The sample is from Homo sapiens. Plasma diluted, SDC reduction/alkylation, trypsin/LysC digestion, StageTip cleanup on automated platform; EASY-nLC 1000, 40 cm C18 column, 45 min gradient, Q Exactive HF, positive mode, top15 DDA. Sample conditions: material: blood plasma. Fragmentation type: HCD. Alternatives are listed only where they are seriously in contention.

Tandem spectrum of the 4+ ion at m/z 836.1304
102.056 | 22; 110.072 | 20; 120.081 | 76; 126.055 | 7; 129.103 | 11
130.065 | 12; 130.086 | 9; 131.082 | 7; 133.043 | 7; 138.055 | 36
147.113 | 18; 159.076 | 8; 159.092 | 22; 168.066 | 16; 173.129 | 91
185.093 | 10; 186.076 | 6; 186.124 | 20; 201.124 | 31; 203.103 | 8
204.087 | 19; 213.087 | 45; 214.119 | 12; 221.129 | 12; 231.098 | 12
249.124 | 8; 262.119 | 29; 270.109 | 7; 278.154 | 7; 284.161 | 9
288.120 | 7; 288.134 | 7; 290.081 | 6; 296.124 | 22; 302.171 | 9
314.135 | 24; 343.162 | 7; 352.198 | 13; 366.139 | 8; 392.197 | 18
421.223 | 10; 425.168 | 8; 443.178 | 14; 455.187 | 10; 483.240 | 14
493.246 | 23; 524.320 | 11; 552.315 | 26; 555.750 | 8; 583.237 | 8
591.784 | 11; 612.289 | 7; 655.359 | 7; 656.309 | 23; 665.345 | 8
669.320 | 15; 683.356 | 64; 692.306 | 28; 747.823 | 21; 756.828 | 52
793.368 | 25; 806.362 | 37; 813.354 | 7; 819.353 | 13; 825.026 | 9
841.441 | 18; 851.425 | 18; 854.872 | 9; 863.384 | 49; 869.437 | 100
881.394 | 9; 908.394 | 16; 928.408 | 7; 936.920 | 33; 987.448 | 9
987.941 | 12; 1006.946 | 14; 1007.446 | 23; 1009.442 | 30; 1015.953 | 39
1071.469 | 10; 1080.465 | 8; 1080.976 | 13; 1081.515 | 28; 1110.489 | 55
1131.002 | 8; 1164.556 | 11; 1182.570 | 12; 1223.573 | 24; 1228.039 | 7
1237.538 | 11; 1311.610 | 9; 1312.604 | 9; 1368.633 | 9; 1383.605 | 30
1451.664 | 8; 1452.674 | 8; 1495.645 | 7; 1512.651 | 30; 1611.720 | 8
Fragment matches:
- imm E, 102.056
- imm H, 110.072
- imm F, 120.081
- y1-H2O, 129.103
- y1-NH3, 130.086
- int. GT-CO, 131.082
- imm C(cam), 133.043
- y1, 147.113
- int. GT, 159.076
- imm W, 159.092
- a2, 173.129
- int. PD-CO, 185.093
- int. NV-CO, 186.124
- b2, 201.124
- int. TT, 203.103
- int. PD, 213.087
- int. NV, 214.119
- int. TF-CO, 221.129
- int. TE, 231.098
- int. TF, 249.124
- int. FN, 262.119
- int. TEG-H2O, 270.109
- y2, 278.154
- b3-H2O, 284.161
- int. TEG, 288.120
- int. EC[Carbamidomethyl], 290.081
- int. PDT-H2O, 296.124
- b3, 302.171
- int. PDT, 314.135
- int. NVE, 343.162
- int. TLH, 352.198
- y4, 392.197
- int. PDTE, 443.178
- int. HMW, 455.187
- int. TLHM, 483.240
- y5, 493.246
- a5, 524.320
- b5, 552.315
- y10++, 555.750
- b10++, 591.784
- y11++, 612.289
- a6, 655.359
- y6, 656.309
- b6-H2O, 665.345
- b6, 683.356
- y12++, 692.306
- y13-H2O++, 747.823
- y13++, 756.828
- y7, 793.368
- y14++, 806.362
- y22+++, 825.026
- a7, 841.441
- b7-H2O, 851.425
- y15-NH3++, 854.872
- y15++, 863.384
- b7, 869.437
- y8, 908.394
- y16-NH3++, 928.408
- y16++, 936.920
- y17++, 987.448
- y17++ iso1, 987.941
- y18-H2O++, 1006.946
- y18-NH3++, 1007.446
- y9, 1009.442
- y18++, 1015.953
- y19-H2O++, 1071.469
- y19++, 1080.465
- y19++ iso1, 1080.976
- b9, 1081.515
- y10, 1110.489
- y20++, 1131.002
- b10-H2O, 1164.556
- b10, 1182.570
- y11, 1223.573
- y22-H2O++, 1228.039
- b11, 1311.610
- b11 iso1, 1312.604
- b12, 1368.633
- y12, 1383.605
- b13-H2O, 1451.664
- b13-H2O iso1, 1452.674
- y13, 1512.651
- y14, 1611.720
Rank 1: SLTLHMWPDTEGTFNVEC[Carbamidomethyl]LTTDHYTGGMK
Probability: 99%
PTMs: carbamidomethylation on C18; Formula: C145H217N37O48S3; Matched intensity: 89%; Protein: Ceruloplasmin (CP, P00450); Residues whose order the peaks leave open: S1-L2, L4-H5, P8-D9